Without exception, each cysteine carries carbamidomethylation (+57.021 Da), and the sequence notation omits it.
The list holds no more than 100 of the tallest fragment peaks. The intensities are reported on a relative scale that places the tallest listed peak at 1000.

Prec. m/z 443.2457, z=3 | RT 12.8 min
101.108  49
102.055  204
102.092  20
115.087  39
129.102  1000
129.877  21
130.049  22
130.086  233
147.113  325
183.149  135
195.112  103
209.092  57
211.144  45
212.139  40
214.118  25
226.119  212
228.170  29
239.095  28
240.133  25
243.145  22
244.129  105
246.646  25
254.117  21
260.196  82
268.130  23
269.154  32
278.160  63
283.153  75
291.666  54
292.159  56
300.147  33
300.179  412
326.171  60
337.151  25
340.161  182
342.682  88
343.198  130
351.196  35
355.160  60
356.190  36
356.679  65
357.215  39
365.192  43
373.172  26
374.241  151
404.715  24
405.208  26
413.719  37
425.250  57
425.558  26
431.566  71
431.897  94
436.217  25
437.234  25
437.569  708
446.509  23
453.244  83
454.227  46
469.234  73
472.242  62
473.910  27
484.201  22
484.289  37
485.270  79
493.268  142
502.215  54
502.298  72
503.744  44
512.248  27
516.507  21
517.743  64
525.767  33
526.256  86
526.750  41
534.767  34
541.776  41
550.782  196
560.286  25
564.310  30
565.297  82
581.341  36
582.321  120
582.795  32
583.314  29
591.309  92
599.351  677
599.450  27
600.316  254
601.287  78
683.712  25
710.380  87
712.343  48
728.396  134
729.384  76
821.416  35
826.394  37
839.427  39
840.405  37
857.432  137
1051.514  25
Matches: {"KVDKEEPQNLK": "99%"}
Formula: C57H98N16O20 | Calculated monoisotopic mass: 1326.7143 Da | Matched intensity: 79% | Cleavages seen: 10 of 10 | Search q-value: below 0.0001 | Precursor neutral mass: 1326.715 Da | Stretches of unproven order: none
Marked peaks:
101.108 a1
102.055 imm E
129.102 y1-H2O
130.086 y1-NH3
147.113 y1
211.144 b2-NH3
226.119 internal PQ
228.170 b2
244.129 internal DK
260.196 y2
291.666 b5-H2O(2+)
292.159 b5-NH3(2+)
300.179 y5(2+)
326.171 b3-NH3
337.151 internal EPQ-H2O
340.161 internal PQN
343.198 b3
355.160 internal EPQ
356.190 b6-H2O(2+)
356.679 b6-NH3(2+)
357.215 y3-NH3
365.192 b6(2+)
373.172 internal DKE
374.241 y3
404.715 b7-H2O(2+)
405.208 b7-NH3(2+)
413.719 b7(2+)
437.569 prec-NH3(3+)
453.244 internal PQNL
469.234 b8-NH3(2+)
472.242 internal VDKE
484.201 internal EEPQ
484.289 y4-H2O
485.270 y4-NH3
493.268 y8(2+)
502.215 internal DKEE
502.298 y4
525.767 b9-H2O(2+)
526.256 b9-NH3(2+)
534.767 b9(2+)
541.776 y9-H2O(2+)
550.782 y9(2+)
582.321 b5-H2O
582.795 b10-NH3(2+)
583.314 b5-NH3
591.309 b10(2+)
599.351 y5
600.316 y10(2+)
710.380 y6-H2O
712.343 b6-NH3
728.396 y6
729.384 b6
839.427 y7-H2O
840.405 y7-NH3
857.432 y7
1051.514 b9-NH3

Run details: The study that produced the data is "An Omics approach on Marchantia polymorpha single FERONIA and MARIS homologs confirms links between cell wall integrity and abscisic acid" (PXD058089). Taxonomy: Marchantia polymorpha. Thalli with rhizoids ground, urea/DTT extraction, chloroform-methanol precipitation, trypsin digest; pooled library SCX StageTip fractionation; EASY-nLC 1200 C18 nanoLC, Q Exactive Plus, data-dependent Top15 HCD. Conditions of this sample: run type: fraction series; material: thallus with rhizoids; pooled conditions: Tak-1, Tak-2, Mpfer-1, Mpmri-1; extract: strong cation exchange fractionation; fraction: SCX fraction 8. Peptides were produced with trypsin as the protease. Data were collected with HCD fragmentation on Q Exactive Plus.